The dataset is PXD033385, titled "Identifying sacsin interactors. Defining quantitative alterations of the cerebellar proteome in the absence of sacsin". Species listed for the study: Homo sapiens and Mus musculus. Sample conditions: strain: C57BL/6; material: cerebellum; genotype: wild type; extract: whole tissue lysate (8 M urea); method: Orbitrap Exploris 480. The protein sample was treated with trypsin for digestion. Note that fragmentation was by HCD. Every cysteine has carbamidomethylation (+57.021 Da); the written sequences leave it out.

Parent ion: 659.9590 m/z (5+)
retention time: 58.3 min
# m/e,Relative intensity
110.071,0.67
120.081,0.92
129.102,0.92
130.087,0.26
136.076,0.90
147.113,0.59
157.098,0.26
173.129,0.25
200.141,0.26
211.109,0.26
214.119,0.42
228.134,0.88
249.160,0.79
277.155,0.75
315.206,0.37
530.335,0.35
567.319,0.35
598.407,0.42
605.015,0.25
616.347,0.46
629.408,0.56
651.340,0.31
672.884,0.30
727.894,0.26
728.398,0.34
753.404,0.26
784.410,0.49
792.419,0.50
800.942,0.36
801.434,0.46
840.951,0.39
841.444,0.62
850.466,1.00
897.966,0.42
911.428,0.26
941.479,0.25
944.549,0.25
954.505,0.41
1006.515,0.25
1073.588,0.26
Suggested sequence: INIIDNTWRGSRGDVPILTTEDSIVSKPAK
Reliability: 0.90
Mods: none
Elemental formula: C144H239N41O47
Theoretical neutral mass: 3294.7572 Da
Precursor mass error: +0.4 ppm
Bond coverage: 10 of 29
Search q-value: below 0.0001
Source protein: Metaxin (Mtx3, D3YTP3)
Residues: 39-68
Taxon: Mus musculus
Measured neutral mass: 3294.759 Da
Stretches of unproven order: I1-N2, I3-T7, W8-P16, L18-T20, D22-I24, S26-K27, P28-A29
Matched peaks: y1 147.11 | y3 315.21 | y5 530.34 | y6 629.41 | y9 944.55 | y10 1073.59 | b2 228.13 | b7 784.41 | b16++ 897.97 | b17++ 954.51 | y1-H2O 129.10 | y1-NH3 130.09 | b2-NH3 211.11 | a2 200.14